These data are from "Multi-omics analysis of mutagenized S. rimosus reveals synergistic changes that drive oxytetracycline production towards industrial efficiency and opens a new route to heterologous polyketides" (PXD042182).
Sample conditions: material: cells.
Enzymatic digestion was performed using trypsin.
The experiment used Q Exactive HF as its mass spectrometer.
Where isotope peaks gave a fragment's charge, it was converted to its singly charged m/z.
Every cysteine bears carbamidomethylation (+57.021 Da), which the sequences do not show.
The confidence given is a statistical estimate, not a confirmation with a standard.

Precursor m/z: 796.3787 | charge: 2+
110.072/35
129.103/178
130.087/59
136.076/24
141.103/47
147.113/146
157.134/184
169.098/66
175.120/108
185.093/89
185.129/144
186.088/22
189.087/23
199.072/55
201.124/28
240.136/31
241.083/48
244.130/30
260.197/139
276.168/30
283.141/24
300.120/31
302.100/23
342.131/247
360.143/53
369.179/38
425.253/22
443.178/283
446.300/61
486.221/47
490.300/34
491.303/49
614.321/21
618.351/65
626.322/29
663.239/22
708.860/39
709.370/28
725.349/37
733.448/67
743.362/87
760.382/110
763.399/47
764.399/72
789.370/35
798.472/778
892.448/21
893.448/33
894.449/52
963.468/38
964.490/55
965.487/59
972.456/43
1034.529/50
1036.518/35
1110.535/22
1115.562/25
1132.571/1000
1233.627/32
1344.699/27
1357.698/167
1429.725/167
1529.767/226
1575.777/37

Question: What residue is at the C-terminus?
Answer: R, arginine.

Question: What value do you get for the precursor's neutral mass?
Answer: 1590.743 Da. Working: subtract the proton mass 1.00728 from the m/z, then multiply by 2.

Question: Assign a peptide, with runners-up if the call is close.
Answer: (+42.01)-TDTTPAAEGTDTLTR
Est. probability: 99%
Could also be: none

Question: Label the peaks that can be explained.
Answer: 175.120: y1, 276.168: y2, 490.300: y4, 763.399: y7, 892.448: y8, 963.468: y9, 1034.529: y10, 360.143: b3, 241.083: b2-H2O, 342.131: b3-H2O, 443.178: b4-H2O